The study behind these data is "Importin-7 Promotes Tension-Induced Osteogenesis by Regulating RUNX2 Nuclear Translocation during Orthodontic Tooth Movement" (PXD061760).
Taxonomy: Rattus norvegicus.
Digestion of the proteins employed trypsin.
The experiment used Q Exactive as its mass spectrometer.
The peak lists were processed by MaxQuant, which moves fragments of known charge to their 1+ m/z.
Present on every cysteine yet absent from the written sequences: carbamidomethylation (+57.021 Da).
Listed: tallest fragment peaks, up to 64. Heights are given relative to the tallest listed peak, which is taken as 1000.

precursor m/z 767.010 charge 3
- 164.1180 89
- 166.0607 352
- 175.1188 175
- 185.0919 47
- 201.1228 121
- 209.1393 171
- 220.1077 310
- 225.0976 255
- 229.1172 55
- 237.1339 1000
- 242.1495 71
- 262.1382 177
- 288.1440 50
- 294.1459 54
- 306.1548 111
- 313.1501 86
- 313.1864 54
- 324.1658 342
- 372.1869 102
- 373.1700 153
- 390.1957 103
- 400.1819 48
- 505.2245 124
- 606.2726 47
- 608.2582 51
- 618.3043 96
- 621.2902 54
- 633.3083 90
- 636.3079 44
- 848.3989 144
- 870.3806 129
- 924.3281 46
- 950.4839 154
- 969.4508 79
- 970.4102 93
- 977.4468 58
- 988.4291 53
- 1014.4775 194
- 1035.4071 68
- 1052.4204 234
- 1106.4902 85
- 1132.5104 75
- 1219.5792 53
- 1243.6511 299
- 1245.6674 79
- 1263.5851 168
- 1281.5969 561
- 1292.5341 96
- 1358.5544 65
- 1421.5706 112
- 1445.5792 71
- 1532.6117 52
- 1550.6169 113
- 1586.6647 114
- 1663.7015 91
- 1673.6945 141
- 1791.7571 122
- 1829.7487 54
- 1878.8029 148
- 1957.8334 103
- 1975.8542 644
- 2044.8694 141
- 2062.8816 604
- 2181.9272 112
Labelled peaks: 262.1382 = y2 +DK, 390.1957 = y3 +Q, 505.2245 = y4 +D, 618.3043 = y5 +I, 870.3806 = y7 +TE[Cation:Na], 969.4508 = y8 +V, 1132.5104 = y9 +Y, 1292.5341 = y10 +C, 1421.5706 = y11 +E, 1550.6169 = y12 +E, 1663.7015 = y13 +L, 1791.7571 = y15 +GA, 1878.8029 = y16 +S, 1975.8542 = y17 +P, 988.4291 = y17++, 2062.8816 = y18 +S, 237.1339 = b2 +VH, 324.1658 = b3 +S, 636.3079 = b7, 372.1869 = y3-H2O, 373.1700 = y3-NH3, 1532.6117 = y12-H2O, 1957.8334 = y17-H2O, 2044.8694 = y18-H2O, 2181.9272 = y19-H2O, 306.1548 = b3-H2O, 209.1393 = a2, 185.0919 = internal SP, 201.1228 = internal VT, 225.0976 = internal HS, 229.1172 = internal ID, 242.1495 = internal GAL, 313.1501 = internal PSGA
Proposed peptide: VHSPSGALEECYVTEIDQDK with a sodium ion in place of a proton (+21.982 Da); the site is not settled (fairly confident)
Source protein: Filamin A (Flna, A0A8I5ZV49)
Position in protein: 2368-2387
Species: Rattus norvegicus
Precursor neutral mass: 2298.008 Da